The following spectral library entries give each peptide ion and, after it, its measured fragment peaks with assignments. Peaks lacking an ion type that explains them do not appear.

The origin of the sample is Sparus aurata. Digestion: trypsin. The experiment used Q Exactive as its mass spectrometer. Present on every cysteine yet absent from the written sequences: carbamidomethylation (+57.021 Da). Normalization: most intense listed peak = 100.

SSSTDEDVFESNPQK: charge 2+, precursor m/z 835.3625
120.081 14 imm F
129.102 35 y1-H2O
147.076 16 a2
147.112 36 y1
244.092 24 b3-H2O
258.144 29 y2-NH3
372.223 100 y3
573.298 33 y5
702.342 36 y6
849.409 87 y7
948.476 47 y8
1063.500 45 y9
1192.544 31 y10
1307.572 45 y11
Conf.: near certain, 99%